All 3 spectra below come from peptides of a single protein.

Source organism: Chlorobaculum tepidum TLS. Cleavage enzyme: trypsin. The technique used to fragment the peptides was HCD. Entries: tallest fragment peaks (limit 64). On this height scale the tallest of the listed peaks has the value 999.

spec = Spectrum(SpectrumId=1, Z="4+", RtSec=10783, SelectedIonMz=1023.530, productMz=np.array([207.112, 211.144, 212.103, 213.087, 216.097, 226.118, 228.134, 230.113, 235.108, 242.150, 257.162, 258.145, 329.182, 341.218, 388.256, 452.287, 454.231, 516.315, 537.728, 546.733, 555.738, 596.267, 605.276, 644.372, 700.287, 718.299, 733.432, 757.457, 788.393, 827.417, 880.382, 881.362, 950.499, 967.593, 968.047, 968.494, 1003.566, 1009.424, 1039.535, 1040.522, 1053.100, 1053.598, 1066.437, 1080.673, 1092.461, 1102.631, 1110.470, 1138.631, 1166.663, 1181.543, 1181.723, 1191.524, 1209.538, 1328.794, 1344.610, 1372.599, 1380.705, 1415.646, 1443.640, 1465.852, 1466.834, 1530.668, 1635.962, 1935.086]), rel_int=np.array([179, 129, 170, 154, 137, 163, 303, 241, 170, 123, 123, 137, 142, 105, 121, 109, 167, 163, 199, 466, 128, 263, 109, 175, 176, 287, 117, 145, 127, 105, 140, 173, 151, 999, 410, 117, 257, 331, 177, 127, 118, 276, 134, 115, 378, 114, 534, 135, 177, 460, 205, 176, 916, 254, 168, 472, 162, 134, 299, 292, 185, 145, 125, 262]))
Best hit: ETDRTDYQTVYASQTGAVVAPMAGLHFTIPLLQQLQK
Probability correct: 0.99
Peak annotations: 388.26 [y3] | 516.32 [y4] | 644.37 [y5] | 757.46 [y6] | 967.59 [y8] | 1080.67 [y9] | 1181.72 [y10] | 1328.79 [y11] | 1465.85 [y12] | 733.43 [y12^2] | 1635.96 [y14] | 1935.09 [y17] | 968.05 [y17^2] | 1003.57 [y18^2] | 1053.10 [y19^2] | 1102.63 [y20^2] | 1166.66 [y22^2] | 718.30 [b6] | 881.36 [b7] | 1009.42 [b8] | 1110.47 [b9] | 555.74 [b9^2] | 1209.54 [b10] | 605.28 [b10^2] | 1372.60 [b11] | 1443.64 [b12] | 1530.67 [b13] | 257.16 [y2-H2O] | 258.15 [y2-NH3] | 213.09 [b2-H2O] | 700.29 [b6-H2O] | 1092.46 [b9-H2O] | 546.73 [b9-H2O^2] | 1191.52 [b10-H2O] | 596.27 [b10-H2O^2] | 1181.54 [a10] | 1344.61 [a11] | 1415.65 [a12] | 207.11 [int YA-CO] | 211.14 [int IP] | 212.10 [int QT-H2O] | 216.10 [int SQ] | 228.13 [int GAV] | 230.11 [int QT] | 235.11 [int YA] | 242.15 [int LQ] | 329.18 [int QTV] | 341.22 [int AVVA] | 452.29 [int PLLQ] | 1053.60 [y19^2 M+1]

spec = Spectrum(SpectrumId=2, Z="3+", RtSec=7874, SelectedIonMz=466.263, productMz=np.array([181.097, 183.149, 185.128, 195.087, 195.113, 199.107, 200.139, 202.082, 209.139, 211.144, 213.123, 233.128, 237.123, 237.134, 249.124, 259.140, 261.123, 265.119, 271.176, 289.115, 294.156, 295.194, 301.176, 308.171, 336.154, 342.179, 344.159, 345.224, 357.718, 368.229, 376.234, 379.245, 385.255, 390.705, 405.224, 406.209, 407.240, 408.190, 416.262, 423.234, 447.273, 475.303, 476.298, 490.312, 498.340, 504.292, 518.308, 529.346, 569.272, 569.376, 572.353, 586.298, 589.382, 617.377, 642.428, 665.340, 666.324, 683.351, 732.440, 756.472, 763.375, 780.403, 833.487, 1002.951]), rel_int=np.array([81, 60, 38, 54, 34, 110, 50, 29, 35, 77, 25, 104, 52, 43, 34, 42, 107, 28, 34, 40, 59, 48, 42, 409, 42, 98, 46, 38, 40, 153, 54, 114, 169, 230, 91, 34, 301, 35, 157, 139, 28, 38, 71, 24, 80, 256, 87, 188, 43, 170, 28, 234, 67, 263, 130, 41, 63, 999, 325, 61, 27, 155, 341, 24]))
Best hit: IGHVPLPPYFTR
Probability correct: 0.99
Peak annotations: 423.23 [y3] | 586.30 [y4] | 683.35 [y5] | 342.18 [y5^2] | 780.40 [y6] | 390.71 [y6^2] | 308.17 [b3] | 407.24 [b4] | 504.29 [b5] | 617.38 [b6] | 357.72 [b7^2] | 259.14 [y2-NH3] | 405.22 [y3-H2O] | 406.21 [y3-NH3] | 569.27 [y4-NH3] | 665.34 [y5-H2O] | 666.32 [y5-NH3] | 763.38 [y6-NH3] | 379.25 [a4] | 476.30 [a5] | 589.38 [a6] | 183.15 [int PL-CO] | 195.09 [int GH] | 195.11 [int PP] | 209.14 [int HV-CO] | 211.14 [int PL] | 233.13 [int PY-CO] | 237.13 [int HV] | 249.12 [int FT] | 261.12 [int PY] | 294.16 [int GHV] | 408.19 [int PYF] | 447.27 [int HVPL]

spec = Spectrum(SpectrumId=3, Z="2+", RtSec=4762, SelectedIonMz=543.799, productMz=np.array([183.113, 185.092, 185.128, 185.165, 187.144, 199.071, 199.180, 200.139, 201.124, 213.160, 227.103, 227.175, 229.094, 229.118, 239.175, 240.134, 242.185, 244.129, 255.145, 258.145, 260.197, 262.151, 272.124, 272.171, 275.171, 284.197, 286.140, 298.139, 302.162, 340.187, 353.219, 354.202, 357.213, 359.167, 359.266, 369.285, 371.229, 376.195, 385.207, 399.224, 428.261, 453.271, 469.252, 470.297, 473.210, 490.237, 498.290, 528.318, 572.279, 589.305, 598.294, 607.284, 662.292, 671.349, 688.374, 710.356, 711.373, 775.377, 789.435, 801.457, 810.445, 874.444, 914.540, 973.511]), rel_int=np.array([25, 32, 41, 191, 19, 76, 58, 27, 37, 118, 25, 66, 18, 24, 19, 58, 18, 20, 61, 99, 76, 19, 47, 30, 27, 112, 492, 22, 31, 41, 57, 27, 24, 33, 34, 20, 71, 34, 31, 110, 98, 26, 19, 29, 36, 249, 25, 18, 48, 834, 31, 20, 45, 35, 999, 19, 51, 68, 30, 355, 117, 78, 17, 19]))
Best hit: GDLLVVNNSR
Probability correct: 0.99
Peak annotations: 262.15 [y2] | 376.20 [y3] | 490.24 [y4] | 589.31 [y5] | 688.37 [y6] | 801.46 [y7] | 914.54 [y8] | 286.14 [b3] | 399.22 [b4] | 498.29 [b5] | 359.17 [y3-NH3] | 473.21 [y4-NH3] | 572.28 [y5-NH3] | 671.35 [y6-NH3] | 258.15 [a3] | 371.23 [a4] | 470.30 [a5] | 185.17 [int LV-CO] | 199.18 [int LL-CO] | 201.12 [int DL-CO] | 213.16 [int LV] | 227.18 [int LL] | 229.09 [int NN] | 229.12 [int DL]

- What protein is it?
  S-adenosylmethionine:tRNA ribosyltransferase-isomerase (queA-2, Q8KCU4).

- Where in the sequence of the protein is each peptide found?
  GDLLVVNNSR (53-62), IGHVPLPPYFTR (147-158), ETDRTDYQTVYASQTGAVVAPMAGLHFTIPLLQQLQK (162-198).

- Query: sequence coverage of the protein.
  59 out of 346 residues (17%).